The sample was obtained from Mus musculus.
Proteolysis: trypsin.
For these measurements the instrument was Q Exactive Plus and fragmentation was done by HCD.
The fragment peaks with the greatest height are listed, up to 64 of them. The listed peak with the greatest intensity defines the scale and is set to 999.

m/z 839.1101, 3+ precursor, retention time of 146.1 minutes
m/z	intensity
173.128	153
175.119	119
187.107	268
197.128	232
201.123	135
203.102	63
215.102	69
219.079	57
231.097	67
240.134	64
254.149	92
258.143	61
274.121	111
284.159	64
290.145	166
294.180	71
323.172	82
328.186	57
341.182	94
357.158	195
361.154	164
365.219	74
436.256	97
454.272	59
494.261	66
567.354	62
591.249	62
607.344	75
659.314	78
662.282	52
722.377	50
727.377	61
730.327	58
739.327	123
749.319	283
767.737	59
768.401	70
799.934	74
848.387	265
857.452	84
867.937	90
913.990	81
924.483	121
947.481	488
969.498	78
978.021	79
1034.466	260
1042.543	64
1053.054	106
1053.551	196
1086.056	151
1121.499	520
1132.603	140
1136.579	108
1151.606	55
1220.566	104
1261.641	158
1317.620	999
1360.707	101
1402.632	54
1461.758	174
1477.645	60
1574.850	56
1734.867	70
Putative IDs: {"DVPVGSIIC[+57.0215]ITVEK[+57.0215]PQDIEAFK": 0.90}
Modified residues: carbamidomethylation on C9 and carbamidomethylation on K14
Mass error: +1.8 ppm
Explained intensity: 33%
Bond coverage: 15 of 21
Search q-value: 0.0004
From protein: Dihydrolipoyllysine-residue acetyltransferase component of pyruvate dehydrogenase complex, mitochondrial (Dlat, Q8BMF4)
Position in protein: 155-176
Precursor neutral mass: 2514.308 Da
Residues whose order the peaks leave open: D1-V2, P3-V4, G5-I7, P15-Q16, F21-K22
Ion assignments: 294.180: y_2+; 365.219: y_3+; 494.261: y_4+; 607.344: y_5+; 722.377: y_6+; 947.481: y_8+; 1132.603: y_9+; 1261.641: y_10+; 1360.707: y_11+; 1461.758: y_12+; 1574.850: y_13+; 1734.867: y_14+; 867.937: y_14++; 924.483: y_15++; 1053.054: y_18++; 215.102: b_2+; 187.107: a_2+; 284.159: a_3+; 240.134: internal GSI-H2O; 254.149: internal PVG; 258.143: internal GSI; 341.182: internal PVGS; 1053.551: y_18++ 13C